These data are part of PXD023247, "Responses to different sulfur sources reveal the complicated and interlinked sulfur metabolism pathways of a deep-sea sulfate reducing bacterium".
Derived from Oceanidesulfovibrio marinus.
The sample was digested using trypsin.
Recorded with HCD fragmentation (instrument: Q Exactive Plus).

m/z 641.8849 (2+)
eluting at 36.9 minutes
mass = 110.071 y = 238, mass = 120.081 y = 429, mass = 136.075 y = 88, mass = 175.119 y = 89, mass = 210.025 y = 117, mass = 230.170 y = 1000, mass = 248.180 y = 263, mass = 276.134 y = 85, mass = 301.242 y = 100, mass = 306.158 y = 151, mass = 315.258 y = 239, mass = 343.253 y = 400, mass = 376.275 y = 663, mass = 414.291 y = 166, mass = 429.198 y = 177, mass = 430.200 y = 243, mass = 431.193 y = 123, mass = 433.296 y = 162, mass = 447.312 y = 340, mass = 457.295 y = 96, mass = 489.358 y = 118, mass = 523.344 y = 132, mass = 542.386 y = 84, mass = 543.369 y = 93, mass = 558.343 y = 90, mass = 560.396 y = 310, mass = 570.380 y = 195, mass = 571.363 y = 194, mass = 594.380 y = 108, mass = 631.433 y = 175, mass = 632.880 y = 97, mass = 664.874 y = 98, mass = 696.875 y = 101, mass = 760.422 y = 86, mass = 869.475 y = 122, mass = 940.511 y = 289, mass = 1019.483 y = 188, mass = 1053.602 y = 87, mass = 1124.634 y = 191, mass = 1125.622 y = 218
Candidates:
  (+229.16)-IAGSMAFK(+229.16) (0.99)
Formula: C53[13C]8H101N11[15N]2O14S
Precursor mass error: +2.5 ppm
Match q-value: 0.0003
Source protein: Elongation factor G (fusA, A0A6P1ZH09)
Protein's organism: Oceanidesulfovibrio marinus
Measured neutral mass: 1281.755 Da
Cleavage: one end was not made by the enzyme
Order not shown by the fragments: G3-S4
Marked peaks: 376.275 is y1 | 523.344 is y2 | 594.380 is y3 | 869.475 is y6 | 940.511 is y7 | 343.253 is b1 | 414.291 is b2 | 558.343 is b4 | 760.422 is b6 | 315.258 is a1 | 632.880 is prec-H2O^2 | 120.081 is imm(F) | 230.170 is whole tag